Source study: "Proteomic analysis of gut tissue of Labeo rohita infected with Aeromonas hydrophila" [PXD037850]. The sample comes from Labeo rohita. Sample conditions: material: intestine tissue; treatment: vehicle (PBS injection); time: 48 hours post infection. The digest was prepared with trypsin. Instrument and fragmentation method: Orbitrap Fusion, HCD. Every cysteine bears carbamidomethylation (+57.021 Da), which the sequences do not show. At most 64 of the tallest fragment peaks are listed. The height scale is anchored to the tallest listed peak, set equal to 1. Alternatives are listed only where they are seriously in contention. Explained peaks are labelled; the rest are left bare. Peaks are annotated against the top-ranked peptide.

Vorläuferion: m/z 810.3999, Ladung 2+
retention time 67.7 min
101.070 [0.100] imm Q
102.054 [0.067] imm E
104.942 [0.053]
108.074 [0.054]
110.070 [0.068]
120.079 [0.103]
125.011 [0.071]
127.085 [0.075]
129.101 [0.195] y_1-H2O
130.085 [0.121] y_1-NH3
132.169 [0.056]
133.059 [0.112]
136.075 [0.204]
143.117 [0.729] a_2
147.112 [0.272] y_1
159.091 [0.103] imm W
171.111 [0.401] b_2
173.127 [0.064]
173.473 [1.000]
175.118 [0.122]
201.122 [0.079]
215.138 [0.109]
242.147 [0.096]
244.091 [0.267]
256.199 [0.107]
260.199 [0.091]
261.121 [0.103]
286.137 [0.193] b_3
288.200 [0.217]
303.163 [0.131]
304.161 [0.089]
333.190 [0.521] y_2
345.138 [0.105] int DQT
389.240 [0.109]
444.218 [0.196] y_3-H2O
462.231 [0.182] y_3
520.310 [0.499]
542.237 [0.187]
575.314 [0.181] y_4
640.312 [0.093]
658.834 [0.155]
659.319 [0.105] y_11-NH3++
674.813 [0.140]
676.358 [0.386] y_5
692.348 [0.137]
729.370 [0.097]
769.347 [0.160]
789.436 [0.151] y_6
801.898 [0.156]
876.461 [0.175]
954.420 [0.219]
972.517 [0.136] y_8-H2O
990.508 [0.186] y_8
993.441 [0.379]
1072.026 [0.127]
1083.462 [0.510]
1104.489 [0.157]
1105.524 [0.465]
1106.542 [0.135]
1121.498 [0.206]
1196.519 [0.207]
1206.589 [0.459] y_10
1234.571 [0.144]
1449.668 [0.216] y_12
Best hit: AVDQTDNSITLEWK
Probability correct: 99%
Chemical formula: C70H110N18O26; Theoretical neutral mass: 1618.7839 Da; Mass error: +0.9 ppm; Intensity explained: 39%; Cleavages seen: 10 of 13; Measured neutral mass: 1618.785 Da; Order not fixed by the main ion series: A1-V2, T5-D6, N7-S8